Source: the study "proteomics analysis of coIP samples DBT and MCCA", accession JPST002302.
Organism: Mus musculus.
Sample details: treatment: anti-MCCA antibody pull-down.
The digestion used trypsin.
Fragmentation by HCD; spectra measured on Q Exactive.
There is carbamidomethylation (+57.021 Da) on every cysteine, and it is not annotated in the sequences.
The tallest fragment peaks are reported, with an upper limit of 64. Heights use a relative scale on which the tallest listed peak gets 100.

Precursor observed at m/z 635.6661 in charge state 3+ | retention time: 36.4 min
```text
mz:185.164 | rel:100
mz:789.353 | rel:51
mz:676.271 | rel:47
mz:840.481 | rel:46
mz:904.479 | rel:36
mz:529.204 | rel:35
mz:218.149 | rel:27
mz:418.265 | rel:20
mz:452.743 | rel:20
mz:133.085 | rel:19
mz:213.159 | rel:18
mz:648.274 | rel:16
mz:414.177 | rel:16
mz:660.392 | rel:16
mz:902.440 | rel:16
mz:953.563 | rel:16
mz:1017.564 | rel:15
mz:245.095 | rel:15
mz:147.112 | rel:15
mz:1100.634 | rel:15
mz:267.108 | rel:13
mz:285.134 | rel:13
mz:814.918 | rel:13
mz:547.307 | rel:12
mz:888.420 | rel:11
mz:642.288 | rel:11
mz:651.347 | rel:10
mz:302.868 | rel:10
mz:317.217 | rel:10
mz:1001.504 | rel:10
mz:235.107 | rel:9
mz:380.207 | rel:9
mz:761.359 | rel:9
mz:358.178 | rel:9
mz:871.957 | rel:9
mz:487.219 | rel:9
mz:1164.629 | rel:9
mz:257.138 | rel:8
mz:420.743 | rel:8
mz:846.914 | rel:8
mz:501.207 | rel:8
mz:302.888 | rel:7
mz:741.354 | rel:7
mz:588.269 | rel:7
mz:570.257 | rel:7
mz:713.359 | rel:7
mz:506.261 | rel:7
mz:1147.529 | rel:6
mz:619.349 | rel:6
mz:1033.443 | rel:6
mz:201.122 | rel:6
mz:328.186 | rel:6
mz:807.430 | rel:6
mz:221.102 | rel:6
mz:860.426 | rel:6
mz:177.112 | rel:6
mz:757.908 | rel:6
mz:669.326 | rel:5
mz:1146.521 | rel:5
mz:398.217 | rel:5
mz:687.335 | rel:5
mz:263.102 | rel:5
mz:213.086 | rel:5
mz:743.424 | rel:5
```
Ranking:
1. VLDFEHFLPM[Oxidation]LQ[Deamidated]TVAK (confidence 0.98)
Calculated monoisotopic mass: 1903.9754 Da | Matched intensity: 63% | Bonds covered: 13 of 15 | From protein: Myosin light polypeptide 6 (Myl6, Q60605) | Location: 64-79 | Stretches of unproven order: V1-L2, F4-E5
Interpreted peaks: 147.112 -> y1; 218.149 -> y2; 317.217 -> y3; 418.265 -> y4; 547.307 -> y5; 660.392 -> y6; 807.430 -> y7; 904.479 -> y8; 452.743 -> y8++; 1017.564 -> y9; 1164.629 -> y10; 651.347 -> y11++; 846.914 -> y14++; 213.159 -> b2; 328.186 -> b3; 741.354 -> b6; 888.420 -> b7; 1001.504 -> b8; 201.122 -> y2-NH3; 743.424 -> y7-CH4SO; 840.481 -> y8-CH4SO; 420.743 -> y8-CH4SO++; 953.563 -> y9-CH4SO; 1100.634 -> y10-CH4SO; 619.349 -> y11-CH4SO++; 814.918 -> y14-CH4SO++; 185.164 -> a2; 713.359 -> a6; 860.426 -> a7; 358.178 -> int LPM[Oxidation]; 398.217 -> int HFL; 414.177 -> int FEH; 487.219 -> int PM[Oxidation]LQ[Deamidated]; 529.204 -> int DFEH; 588.269 -> int PM[Oxidation]LQ[Deamidated]T; 687.335 -> int PM[Oxidation]LQ[Deamidated]TV